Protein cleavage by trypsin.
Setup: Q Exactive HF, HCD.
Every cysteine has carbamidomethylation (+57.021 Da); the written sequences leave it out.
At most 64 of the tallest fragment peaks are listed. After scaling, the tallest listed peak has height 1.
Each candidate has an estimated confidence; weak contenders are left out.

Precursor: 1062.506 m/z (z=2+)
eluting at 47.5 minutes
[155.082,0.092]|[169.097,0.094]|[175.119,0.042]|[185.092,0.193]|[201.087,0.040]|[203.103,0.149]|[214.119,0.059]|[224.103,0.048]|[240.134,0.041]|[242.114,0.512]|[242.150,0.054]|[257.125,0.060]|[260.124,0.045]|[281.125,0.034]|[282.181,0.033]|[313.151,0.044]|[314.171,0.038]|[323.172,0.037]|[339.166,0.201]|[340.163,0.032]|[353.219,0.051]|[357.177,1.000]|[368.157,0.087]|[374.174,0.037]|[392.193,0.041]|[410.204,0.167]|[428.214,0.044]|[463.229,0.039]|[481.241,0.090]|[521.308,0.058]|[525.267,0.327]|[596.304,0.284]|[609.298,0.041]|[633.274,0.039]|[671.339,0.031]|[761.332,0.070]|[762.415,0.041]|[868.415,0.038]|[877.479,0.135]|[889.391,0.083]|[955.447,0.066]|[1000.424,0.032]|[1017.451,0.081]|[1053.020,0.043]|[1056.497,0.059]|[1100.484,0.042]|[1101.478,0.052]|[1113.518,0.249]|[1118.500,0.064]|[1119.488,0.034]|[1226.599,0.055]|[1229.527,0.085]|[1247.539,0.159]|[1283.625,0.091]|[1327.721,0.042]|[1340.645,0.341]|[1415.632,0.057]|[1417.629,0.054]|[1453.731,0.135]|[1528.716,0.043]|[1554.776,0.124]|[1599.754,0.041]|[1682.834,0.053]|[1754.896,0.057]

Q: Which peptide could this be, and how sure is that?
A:
* LMEMQQQQTEPAIAPAPGSP, 99%

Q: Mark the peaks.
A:
mz,ion
357.177,y(4)
242.114,y(3)-18
525.267,y(6)
596.304,y(7)
339.166,y(4)-18
185.092,y(2)-18
410.204,y(5)-18
1247.539,b(10)
203.103,y(2)
877.479,y(10)
169.097,internal PA
155.082,internal PG
1229.527,b(10)-18
889.391,b(7)
1017.451,b(8)
761.332,b(6)
1118.500,b(9)
257.125,internal QQ
521.308,internal PAIAPA
1415.632,b(12)
1101.478,b(9)-17
353.219,internal PAIA
260.124,y(3)
313.151,internal APGS
428.214,y(5)
1528.716,b(13)
1100.484,b(9)-18
1599.754,b(14)
240.134,internal APA
762.415,y(9)-18
633.274,b(5)
374.174,b(3)
323.172,internal PAPG
282.181,internal PAI
1000.424,b(8)-17

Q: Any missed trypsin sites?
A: None present.

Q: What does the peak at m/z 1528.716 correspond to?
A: That's b(13) at m/z 1528.716, in other words the first 13 residues (LMEMQQQQTEPAI), charge 1+.

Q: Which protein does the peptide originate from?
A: Sll0761 protein (sll0761, Q55617), residues 100 to 119.